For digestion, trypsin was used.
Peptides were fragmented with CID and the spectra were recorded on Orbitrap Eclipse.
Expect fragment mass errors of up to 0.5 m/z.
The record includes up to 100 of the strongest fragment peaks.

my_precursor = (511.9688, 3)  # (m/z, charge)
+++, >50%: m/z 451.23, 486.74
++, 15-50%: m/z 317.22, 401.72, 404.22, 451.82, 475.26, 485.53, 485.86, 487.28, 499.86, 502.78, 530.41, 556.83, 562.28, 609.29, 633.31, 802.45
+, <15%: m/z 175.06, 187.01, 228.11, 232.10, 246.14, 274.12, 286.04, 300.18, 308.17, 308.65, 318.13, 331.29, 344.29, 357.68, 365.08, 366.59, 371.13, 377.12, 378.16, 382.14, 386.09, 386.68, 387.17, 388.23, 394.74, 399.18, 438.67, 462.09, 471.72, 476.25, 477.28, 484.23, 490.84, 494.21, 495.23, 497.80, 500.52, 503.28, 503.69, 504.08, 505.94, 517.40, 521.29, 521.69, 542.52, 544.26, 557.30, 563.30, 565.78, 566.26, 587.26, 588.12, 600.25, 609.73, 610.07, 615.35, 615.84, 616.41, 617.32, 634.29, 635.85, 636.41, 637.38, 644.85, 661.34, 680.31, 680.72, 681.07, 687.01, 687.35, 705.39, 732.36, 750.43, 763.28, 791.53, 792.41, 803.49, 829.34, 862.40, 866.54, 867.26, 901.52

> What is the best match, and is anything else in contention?
1. (+304.21)-LVVADVASASAAR	confident, 99%

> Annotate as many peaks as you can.
175.06	y1+
246.14	y2+
300.18	y3-NH3+
317.22	y3+
401.72	b5++
404.22	y4+
451.23	b6++
475.26	y5+
476.25	y5+ isotope
486.74	b7++
505.94	precursor-H2O+++
517.40	b2+
521.29	b8-H2O++
530.41	b8++
556.83	b9-H2O++
562.28	y6+
563.30	y6+ isotope
565.78	b9++
609.29	b10++
615.35	y7-H2O+
633.31	y7+
634.29	y7+ isotope
635.85	b11-H2O++
732.36	y8+
802.45	b5+
803.49	b5+ isotope
901.52	b6+

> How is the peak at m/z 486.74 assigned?
The m/z 486.74 peak is b7++, meaning the first 7 residues (LVVADVA), charge 2+.

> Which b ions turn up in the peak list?
b2, b5, b6, b7, b8, b9 and b10.